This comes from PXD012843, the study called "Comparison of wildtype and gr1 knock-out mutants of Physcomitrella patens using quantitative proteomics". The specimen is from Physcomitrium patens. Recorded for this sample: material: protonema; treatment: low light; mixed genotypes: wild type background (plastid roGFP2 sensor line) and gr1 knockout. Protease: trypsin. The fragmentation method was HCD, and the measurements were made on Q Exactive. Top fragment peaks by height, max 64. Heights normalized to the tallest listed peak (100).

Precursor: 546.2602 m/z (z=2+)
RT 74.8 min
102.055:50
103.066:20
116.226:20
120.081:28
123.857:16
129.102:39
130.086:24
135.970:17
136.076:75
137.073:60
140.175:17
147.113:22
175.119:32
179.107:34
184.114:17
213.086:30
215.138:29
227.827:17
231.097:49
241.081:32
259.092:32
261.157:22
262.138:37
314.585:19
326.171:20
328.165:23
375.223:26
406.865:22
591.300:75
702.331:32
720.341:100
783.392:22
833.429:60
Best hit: EEIESELDK
Chance of being right: 99%
Other contenders: none in contention
Chemical formula: C45H74N10O21; Monoisotopic mass: 1090.5030 Da; Precursor error: +2.6 ppm; Share of listed intensity explained: 52%; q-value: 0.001; Protein: histidine--tRNA ligase (LOC112285188, A0A7I4E7I2); Location: 255-263; Observed mass: 1090.506 Da
Assigned peaks:
102.055:50 "a1"
103.066:20 "unknown"
116.226:20 "unknown"
120.081:28 "unknown"
123.857:16 "unknown"
129.102:39 "y1-H2O"
130.086:24 "y1-NH3"
135.970:17 "unknown"
136.076:75 "unknown"
137.073:60 "unknown"
140.175:17 "unknown"
147.113:22 "y1"
175.119:32 "unknown"
179.107:34 "unknown"
184.114:17 "unknown"
213.086:30 "unknown"
215.138:29 "unknown"
227.827:17 "unknown"
231.097:49 "a2"
241.081:32 "b2-H2O"
259.092:32 "b2"
261.157:22 "unknown"
262.138:37 "y2"
314.585:19 "unknown"
326.171:20 "unknown"
328.165:23 "unknown"
375.223:26 "y3"
406.865:22 "unknown"
591.300:75 "y5"
702.331:32 "y6-H2O"
720.341:100 "y6"
783.392:22 "unknown"
833.429:60 "y7"